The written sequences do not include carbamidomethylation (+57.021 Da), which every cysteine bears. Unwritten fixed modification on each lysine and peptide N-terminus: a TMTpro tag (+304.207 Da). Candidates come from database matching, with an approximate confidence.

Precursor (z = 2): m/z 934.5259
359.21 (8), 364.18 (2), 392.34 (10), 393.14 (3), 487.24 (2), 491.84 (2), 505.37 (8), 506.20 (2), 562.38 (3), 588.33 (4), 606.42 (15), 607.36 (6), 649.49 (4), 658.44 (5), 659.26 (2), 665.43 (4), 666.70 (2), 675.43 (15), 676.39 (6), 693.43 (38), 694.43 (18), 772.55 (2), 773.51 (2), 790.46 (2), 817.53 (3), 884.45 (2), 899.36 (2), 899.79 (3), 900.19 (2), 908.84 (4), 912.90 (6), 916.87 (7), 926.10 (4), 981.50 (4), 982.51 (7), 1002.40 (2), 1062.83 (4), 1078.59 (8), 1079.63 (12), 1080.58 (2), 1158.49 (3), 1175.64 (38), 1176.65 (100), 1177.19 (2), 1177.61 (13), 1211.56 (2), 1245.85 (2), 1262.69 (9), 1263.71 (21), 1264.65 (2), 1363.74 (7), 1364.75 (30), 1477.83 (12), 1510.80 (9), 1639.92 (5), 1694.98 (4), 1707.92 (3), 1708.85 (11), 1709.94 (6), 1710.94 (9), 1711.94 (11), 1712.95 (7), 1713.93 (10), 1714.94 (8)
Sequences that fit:
* SITSPPPPEALDALR	firm
Mass error: -0.2 ppm
Intensity explained: 41%
Backbone bonds with an ion: 9 of 14
From protein: Transcriptional regulator, AraC family (KY5_2932, A0A291Q826)
Residues: 99-113
Protein's organism: Streptomyces formicae
Order taken from the database: P8-E9, A10-D12, A13-R15
Marked peaks:
y3 359.21
a1 364.18
b1 392.34
b2-H2O 487.24
b2 505.37
b2 iso1 506.20
b3 606.42
b3 iso1 607.36
y6 658.44
y6 iso1 659.26
a4 665.43
b4-H2O 675.43
b4 693.43
b4 iso1 694.43
b5-H2O 772.55
b5 790.46
y8 884.45
y9 981.50
y10 1078.59
y11 1175.64
y12 1262.69
b10-H2O 1263.71
b10-H2O iso1 1264.65
y13 1363.74

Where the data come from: Species sampled: Streptomyces formicae. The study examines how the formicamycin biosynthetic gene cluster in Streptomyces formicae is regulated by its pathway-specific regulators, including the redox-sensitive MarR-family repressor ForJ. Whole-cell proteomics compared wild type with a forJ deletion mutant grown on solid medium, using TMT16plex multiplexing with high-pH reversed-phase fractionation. The sample: material: whole-cell biomass; medium: SFM agar; time: 5 days growth. The sample was digested using trypsin. The instrument in this experiment was Orbitrap Eclipse; ions were fragmented by CID. The fragment scans are low resolution (about ±0.5 m/z).